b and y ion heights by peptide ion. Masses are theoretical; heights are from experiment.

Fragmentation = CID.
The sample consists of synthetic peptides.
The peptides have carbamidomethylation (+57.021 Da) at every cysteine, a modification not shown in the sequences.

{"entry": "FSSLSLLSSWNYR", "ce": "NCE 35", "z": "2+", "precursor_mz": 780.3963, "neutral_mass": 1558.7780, "mz": [235.108,322.140,338.182,435.224,452.225,463.230,522.256,563.288,619.830,635.340,638.305,663.346,706.862,725.337,748.424,812.369,835.456,922.488,925.453,1038.537,1108.567,1125.569,1222.610,1238.653,1325.685,1385.674,1412.717], "int": [1,1,6,3,17,1,3,1,1,9,27,5,1,48,20,100,7,4,54,19,4,21,5,2,2,2,1], "label": ["b_2","b_3","y_2","b_4","y_3","y_7++","b_5","y_9++","y_10++","b_6","y_4","y_11++","y_12++","y_5","b_7","y_6","b_8","b_9","y_7","y_8","b_10","y_9","b_11","y_10","y_11","b_12","y_12"]}

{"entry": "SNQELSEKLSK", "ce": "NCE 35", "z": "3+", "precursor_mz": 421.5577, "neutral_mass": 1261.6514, "mz": [147.113,174.118,202.082,234.145,238.166,302.687,330.141,346.203,347.229,402.745,458.722,459.183,467.266,475.324,515.264,531.295,558.780,572.267,588.317,604.366,659.299,691.398,788.342,804.483,916.437,933.525,1029.521], "int": [1,1,27,4,2,2,4,51,7,48,18,7,36,2,1,100,3,11,29,2,1,2,1,1,1,1,1], "label": ["y_1","y_3++","b_2","y_2","y_4++","y_5++","b_3","y_6++","y_3","y_7++","b_8++","b_4","y_8++","y_4","b_9++","y_9++","b_10++","b_5","y_10++","y_5","b_6","y_6","b_7","y_7","b_8","y_8","b_9"]}

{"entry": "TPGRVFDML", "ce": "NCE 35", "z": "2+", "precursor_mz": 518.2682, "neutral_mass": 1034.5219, "mz": [199.108,256.129,256.153,263.142,329.687,378.169,387.201,412.230,419.218,452.721,467.744,511.299,525.238,624.306,658.367,773.394,780.407,837.429,904.435,934.482], "int": [5,1,1,22,1,9,35,7,1,100,63,11,2,2,31,42,1,18,34,3], "label": ["b_2","b_3","b_5++","y_2","b_6++","y_3","b_7++","b_4","y_7++","b_8++","y_8++","b_5","y_4","y_5","b_6","b_7","y_6","y_7","b_8","y_8"]}